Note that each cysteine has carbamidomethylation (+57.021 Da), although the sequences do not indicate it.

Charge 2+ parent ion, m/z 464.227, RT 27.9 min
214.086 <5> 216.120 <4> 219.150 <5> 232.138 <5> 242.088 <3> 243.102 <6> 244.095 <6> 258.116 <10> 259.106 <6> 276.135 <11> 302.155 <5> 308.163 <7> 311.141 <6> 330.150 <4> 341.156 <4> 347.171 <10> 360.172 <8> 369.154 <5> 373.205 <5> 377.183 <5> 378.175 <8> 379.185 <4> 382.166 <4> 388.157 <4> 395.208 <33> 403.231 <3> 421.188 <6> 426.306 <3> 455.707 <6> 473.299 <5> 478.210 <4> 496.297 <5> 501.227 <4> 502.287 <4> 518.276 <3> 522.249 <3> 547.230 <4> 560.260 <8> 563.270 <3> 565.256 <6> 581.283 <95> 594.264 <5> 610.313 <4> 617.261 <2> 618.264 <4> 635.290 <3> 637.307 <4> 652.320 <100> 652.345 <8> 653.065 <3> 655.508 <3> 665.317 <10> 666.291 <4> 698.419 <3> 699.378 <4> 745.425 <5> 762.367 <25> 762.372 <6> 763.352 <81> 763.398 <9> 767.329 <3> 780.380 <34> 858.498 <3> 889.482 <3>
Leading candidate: FQAWYGR, 0.99
Modifications: none | Calculated monoisotopic mass: 926.4399 Da | Matched intensity: 60% | Species: Caulobacter vibrioides | Stretches of unproven order: G6-R7
Peak assignments:
- 652.320: y5
- 581.283: y4
- 763.352: y6-NH3
- 780.380: y6
- 395.208: y3
- 276.135: b2
- 347.171: b3
- 378.175: y3-NH3
- 259.106: b2-NH3
- 421.188: int(AWY)
- 232.138: y2
- 478.210: int(AWYG)
- 635.290: y5-NH3
- 563.270: y4-H2O

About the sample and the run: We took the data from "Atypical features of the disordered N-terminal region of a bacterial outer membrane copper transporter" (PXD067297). The material is from Caulobacter vibrioides NA1000. Recorded for this sample: strain: NA1000; medium: PYE. Enzyme: trypsin. Data acquired on timsTOF Pro.